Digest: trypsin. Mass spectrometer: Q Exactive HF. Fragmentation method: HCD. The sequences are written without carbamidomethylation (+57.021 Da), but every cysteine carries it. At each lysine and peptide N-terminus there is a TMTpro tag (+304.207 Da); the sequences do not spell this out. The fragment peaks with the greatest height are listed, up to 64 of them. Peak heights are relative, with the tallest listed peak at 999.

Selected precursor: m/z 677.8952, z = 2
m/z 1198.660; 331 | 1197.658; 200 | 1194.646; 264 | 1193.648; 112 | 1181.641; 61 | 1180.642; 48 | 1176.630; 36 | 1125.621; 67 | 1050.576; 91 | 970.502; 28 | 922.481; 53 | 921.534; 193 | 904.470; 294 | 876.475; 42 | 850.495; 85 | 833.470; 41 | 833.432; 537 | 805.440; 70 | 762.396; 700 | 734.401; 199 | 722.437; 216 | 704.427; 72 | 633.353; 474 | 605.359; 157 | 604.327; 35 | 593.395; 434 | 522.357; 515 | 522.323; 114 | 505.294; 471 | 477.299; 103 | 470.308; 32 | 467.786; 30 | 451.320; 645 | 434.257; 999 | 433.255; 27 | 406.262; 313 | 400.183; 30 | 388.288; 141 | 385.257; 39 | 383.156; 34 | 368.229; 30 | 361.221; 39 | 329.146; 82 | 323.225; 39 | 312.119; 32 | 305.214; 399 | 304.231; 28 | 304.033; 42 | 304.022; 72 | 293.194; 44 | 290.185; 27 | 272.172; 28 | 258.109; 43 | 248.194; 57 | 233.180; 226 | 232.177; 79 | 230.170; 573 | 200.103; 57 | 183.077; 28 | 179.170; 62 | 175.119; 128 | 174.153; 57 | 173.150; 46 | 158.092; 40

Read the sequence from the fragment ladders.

For precursor m/z 677.8952 and charge 2+: neutral mass 1353.776 Da.

y ladder, read from the C-terminal end, beginning with water plus a proton (19.018):
y1 451.320: +432.302 = K(+304.21)
y2 522.357: +71.037 = A
y3 593.395: +71.038 = A
y4 722.437: +129.042 = E
y5 850.495: +128.058 = Q
y6 921.534: +71.039 = A
Remainder from the last y ion to MH+: 433.25 = E with the terminal +304.21

b series, read from the N-terminus, starting from a proton (1.007):
b1 434.257: +433.250 = E with the terminal +304.21
b2 505.294: +71.037 = A
b3 633.353: +128.059 = Q
b4 762.396: +129.043 = E
b5 833.432: +71.036 = A
b6 904.470: +71.038 = A
(MH+ - H2O) less the final b ion: 432.30 = K(+304.21)

The assignment is EAQEAAK, and calculation gives its mass as 1353.775 Da.

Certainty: 99%
Marked peaks: int AQ (200.103); int QE (258.109); whole tag (305.214); int AQE (329.146); int AQEA (400.183); a1 (406.262); b1 (434.257); y1 (451.320); a2 (477.299); b2 (505.294); y2 (522.357); y3 (593.395); a3 (605.359); b3 (633.353); y4-H2O (704.427); y4 (722.437); a4 (734.401); b4 (762.396); a5 (805.440); b5 (833.432); y5-NH3 (833.470); y5 (850.495); a6 (876.475); b6 (904.470); y6 (921.534)